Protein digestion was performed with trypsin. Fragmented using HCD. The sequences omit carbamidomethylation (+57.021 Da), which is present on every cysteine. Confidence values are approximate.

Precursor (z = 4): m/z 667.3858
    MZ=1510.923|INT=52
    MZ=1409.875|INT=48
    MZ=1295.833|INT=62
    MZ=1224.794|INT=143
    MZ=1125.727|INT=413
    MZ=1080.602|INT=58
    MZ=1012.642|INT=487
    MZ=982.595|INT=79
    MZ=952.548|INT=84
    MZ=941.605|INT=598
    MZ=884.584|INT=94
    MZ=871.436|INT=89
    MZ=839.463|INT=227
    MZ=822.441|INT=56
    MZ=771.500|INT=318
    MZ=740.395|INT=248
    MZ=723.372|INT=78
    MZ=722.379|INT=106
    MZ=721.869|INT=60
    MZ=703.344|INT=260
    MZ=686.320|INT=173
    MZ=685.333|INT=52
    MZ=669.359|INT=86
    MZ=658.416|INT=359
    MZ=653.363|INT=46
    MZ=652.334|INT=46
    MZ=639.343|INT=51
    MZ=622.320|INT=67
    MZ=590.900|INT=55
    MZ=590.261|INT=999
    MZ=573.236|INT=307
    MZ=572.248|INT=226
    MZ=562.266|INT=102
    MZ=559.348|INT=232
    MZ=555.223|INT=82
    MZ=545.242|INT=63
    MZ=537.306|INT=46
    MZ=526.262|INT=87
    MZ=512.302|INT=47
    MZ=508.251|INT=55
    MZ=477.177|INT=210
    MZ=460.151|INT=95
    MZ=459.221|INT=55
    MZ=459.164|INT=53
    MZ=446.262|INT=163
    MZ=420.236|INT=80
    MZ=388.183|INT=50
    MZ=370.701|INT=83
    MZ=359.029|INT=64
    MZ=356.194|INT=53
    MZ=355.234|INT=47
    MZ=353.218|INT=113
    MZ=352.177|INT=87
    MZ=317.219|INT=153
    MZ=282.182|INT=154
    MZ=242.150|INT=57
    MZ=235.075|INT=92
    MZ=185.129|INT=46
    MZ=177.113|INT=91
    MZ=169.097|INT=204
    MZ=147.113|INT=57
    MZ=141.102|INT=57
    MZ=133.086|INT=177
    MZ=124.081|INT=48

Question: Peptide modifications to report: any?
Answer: Yes, the peptide carries oxidation on M2.

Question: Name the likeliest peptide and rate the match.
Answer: SM(ox)AGNIIPAIATTNAVIAGLIVLEGLK - 99%

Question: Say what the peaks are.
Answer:
147.113 y1
317.219 y3
446.262 y4
559.348 y5
658.416 y6
771.500 y7
884.584 y8
941.605 y9
1012.642 y10
1125.727 y11
1224.794 y12
1295.833 y13
1409.875 y14
1510.923 y15
982.595 y20(2+)
235.075 b2
477.177 b5
590.261 b6
703.344 b7
871.436 b9
459.164 b5-18
460.151 b5-17
526.262 b6-64
572.248 b6-18
573.236 b6-17
639.343 b7-64
685.333 b7-18
686.320 b7-17
562.266 a6
141.102 int. PA-28
169.097 int. PA
185.129 int. AI
242.150 int. IAG
282.182 int. IPA
353.218 int. PAIA
355.234 int. AVIA
356.194 int. AGNI
388.183 int. ATTN

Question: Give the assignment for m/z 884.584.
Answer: The peak at m/z 884.584 belongs to y8, i.e. the last 8 residues (LIVLEGLK), charge 1+.

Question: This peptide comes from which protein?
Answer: SUMO-activating enzyme subunit 2 (UBA2, Q9UBT2), residues 378 to 404.